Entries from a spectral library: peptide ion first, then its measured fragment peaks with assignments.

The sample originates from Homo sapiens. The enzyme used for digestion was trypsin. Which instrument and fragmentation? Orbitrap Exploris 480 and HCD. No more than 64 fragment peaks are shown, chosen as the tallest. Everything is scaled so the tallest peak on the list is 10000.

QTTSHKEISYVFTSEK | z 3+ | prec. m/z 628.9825
moz: 120.081 | abundance: 4929 | ann: imm(F)
moz: 126.055 | abundance: 1501
moz: 129.102 | abundance: 9746 | ann: y1-H2O+
moz: 130.086 | abundance: 3665 | ann: y1-NH3+
moz: 136.076 | abundance: 7817 | ann: imm(Y)
moz: 140.071 | abundance: 1494
moz: 147.113 | abundance: 4031 | ann: y1+
moz: 175.119 | abundance: 3882
moz: 184.108 | abundance: 1187
moz: 185.092 | abundance: 2354
moz: 195.114 | abundance: 1136
moz: 212.103 | abundance: 1659 | ann: b2-H2O+
moz: 223.108 | abundance: 2280 | ann: int(SY-CO)
moz: 225.098 | abundance: 1920 | ann: int(SH)
moz: 228.481 | abundance: 3447
moz: 240.135 | abundance: 1442
moz: 251.103 | abundance: 1165 | ann: int(SY)
moz: 258.147 | abundance: 1266 | ann: y2-H2O+
moz: 268.160 | abundance: 1515
moz: 276.157 | abundance: 1220 | ann: y2+
moz: 333.172 | abundance: 2954 | ann: b6-H2O++
moz: 363.187 | abundance: 3193 | ann: y3+
moz: 388.690 | abundance: 1145
moz: 389.183 | abundance: 1279
moz: 397.693 | abundance: 2742 | ann: b7-H2O++
moz: 399.208 | abundance: 1157
moz: 440.729 | abundance: 3179
moz: 454.237 | abundance: 1216 | ann: b8-H2O++
moz: 454.730 | abundance: 1472 | ann: b8-NH3++
moz: 464.237 | abundance: 5088 | ann: y4+
moz: 482.889 | abundance: 1281
moz: 484.243 | abundance: 1396
moz: 492.224 | abundance: 3804
moz: 530.253 | abundance: 1272
moz: 541.268 | abundance: 1522
moz: 549.792 | abundance: 2201
moz: 565.776 | abundance: 2188
moz: 579.285 | abundance: 1142 | ann: b10-H2O++
moz: 595.287 | abundance: 2206
moz: 598.313 | abundance: 6074
moz: 609.281 | abundance: 1753
moz: 611.302 | abundance: 10000 | ann: y5+
moz: 615.305 | abundance: 1171
moz: 617.307 | abundance: 1748
moz: 622.978 | abundance: 3086 | ann: parent-H2O+++
moz: 646.839 | abundance: 7466
moz: 666.325 | abundance: 1909 | ann: b6-NH3+
moz: 673.313 | abundance: 1821
moz: 695.366 | abundance: 4622
moz: 710.372 | abundance: 5254 | ann: y6+
moz: 712.386 | abundance: 1154
moz: 723.832 | abundance: 1299
moz: 737.835 | abundance: 4917
moz: 777.373 | abundance: 1379
moz: 780.375 | abundance: 1809
moz: 780.904 | abundance: 2625
moz: 794.376 | abundance: 2346 | ann: b7-H2O+
moz: 795.370 | abundance: 3147 | ann: b7-NH3+
moz: 873.431 | abundance: 3037 | ann: y7+
moz: 943.444 | abundance: 1587 | ann: y8-NH3+
moz: 960.466 | abundance: 5356 | ann: y8+
moz: 1073.542 | abundance: 2386 | ann: y9+
moz: 1080.502 | abundance: 1656
moz: 1202.597 | abundance: 1763 | ann: y10+
ID confidence: 0.99

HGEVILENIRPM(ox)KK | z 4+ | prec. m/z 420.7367
moz: 120.081 | abundance: 3704
moz: 122.233 | abundance: 895
moz: 129.102 | abundance: 7363 | ann: y1-H2O+
moz: 130.086 | abundance: 3447 | ann: y1-NH3+
moz: 136.076 | abundance: 2139
moz: 136.620 | abundance: 801
moz: 138.066 | abundance: 875
moz: 147.113 | abundance: 2832 | ann: y1+
moz: 149.023 | abundance: 1443
moz: 166.061 | abundance: 1202
moz: 175.119 | abundance: 3074
moz: 183.643 | abundance: 797
moz: 195.088 | abundance: 2037 | ann: b2+
moz: 215.139 | abundance: 1619
moz: 223.156 | abundance: 1137
moz: 228.457 | abundance: 4653
moz: 228.488 | abundance: 1871
moz: 288.206 | abundance: 1306
moz: 306.120 | abundance: 1632 | ann: b3-H2O+
moz: 324.128 | abundance: 4331 | ann: b3+
moz: 395.204 | abundance: 2042 | ann: a4+
moz: 423.197 | abundance: 10000 | ann: b4+
moz: 451.242 | abundance: 1063
moz: 451.765 | abundance: 1720 | ann: y7++
moz: 470.268 | abundance: 1031
moz: 475.284 | abundance: 1102
moz: 484.286 | abundance: 1696 | ann: y8-CH4SO++
moz: 516.289 | abundance: 3044 | ann: y8++
moz: 524.265 | abundance: 1000
moz: 536.281 | abundance: 3738 | ann: b5+
moz: 540.828 | abundance: 2715 | ann: y9-CH4SO++
moz: 572.829 | abundance: 3042 | ann: y9++
moz: 595.335 | abundance: 1296
moz: 862.416 | abundance: 1116
moz: 885.487 | abundance: 1150 | ann: y7-NH3+
moz: 1172.186 | abundance: 1970
ID confidence: 0.99

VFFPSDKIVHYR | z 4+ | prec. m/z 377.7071
moz: 120.081 | abundance: 10000 | ann: imm(F)
moz: 129.102 | abundance: 1305
moz: 136.075 | abundance: 213 | ann: imm(Y)
moz: 143.118 | abundance: 230
moz: 147.113 | abundance: 114
moz: 157.097 | abundance: 560 | ann: int(PS-CO)
moz: 166.061 | abundance: 128
moz: 175.119 | abundance: 699 | ann: y1+
moz: 185.092 | abundance: 208 | ann: int(PS)
moz: 199.182 | abundance: 121
moz: 210.639 | abundance: 103
moz: 217.134 | abundance: 191 | ann: int(FP-CO)
moz: 219.149 | abundance: 814 | ann: a2+
moz: 224.636 | abundance: 107
moz: 226.119 | abundance: 204
moz: 228.470 | abundance: 545
moz: 230.114 | abundance: 133
moz: 234.122 | abundance: 132
moz: 238.124 | abundance: 213 | ann: y3++
moz: 244.129 | abundance: 242 | ann: int(DK)
moz: 244.165 | abundance: 153
moz: 245.127 | abundance: 116 | ann: int(FP)
moz: 247.144 | abundance: 219 | ann: b2+
moz: 251.150 | abundance: 108
moz: 257.157 | abundance: 102
moz: 265.961 | abundance: 162
moz: 267.149 | abundance: 2002 | ann: int(FF-CO)
moz: 273.163 | abundance: 123
moz: 282.107 | abundance: 182 | ann: int(PSD-H2O)
moz: 294.183 | abundance: 130
moz: 295.142 | abundance: 176 | ann: int(FF)
moz: 300.119 | abundance: 423 | ann: int(PSD)
moz: 306.691 | abundance: 102
moz: 307.193 | abundance: 117
moz: 313.152 | abundance: 226
moz: 331.157 | abundance: 123
moz: 338.182 | abundance: 661 | ann: y2+
moz: 372.205 | abundance: 1284 | ann: y9+++
moz: 375.233 | abundance: 122
moz: 408.249 | abundance: 395 | ann: y6++
moz: 428.214 | abundance: 515 | ann: int(PSDK)
moz: 444.247 | abundance: 209 | ann: int(SDKI)
moz: 458.218 | abundance: 135 | ann: y3-NH3+
moz: 465.762 | abundance: 250 | ann: y7++
moz: 475.241 | abundance: 1237 | ann: y3+
moz: 500.273 | abundance: 191 | ann: y8-H2O++
moz: 500.767 | abundance: 202 | ann: y8-NH3++
moz: 509.277 | abundance: 1536 | ann: y8++
moz: 514.268 | abundance: 352
moz: 523.289 | abundance: 194
moz: 541.294 | abundance: 392 | ann: int(PSDKI)
moz: 546.319 | abundance: 169
moz: 548.801 | abundance: 181 | ann: y9-H2O++
moz: 549.298 | abundance: 200 | ann: y9-H2O++ 13C
moz: 557.804 | abundance: 1642 | ann: y9++
moz: 574.309 | abundance: 1901 | ann: y4+
moz: 631.341 | abundance: 105 | ann: y10++
moz: 631.840 | abundance: 121 | ann: y10++ 13C
moz: 641.337 | abundance: 213
moz: 687.392 | abundance: 1445 | ann: y5+
moz: 815.485 | abundance: 567 | ann: y6+
moz: 930.513 | abundance: 593 | ann: y7+
moz: 1017.544 | abundance: 726 | ann: y8+
moz: 1027.534 | abundance: 165
ID confidence: 0.99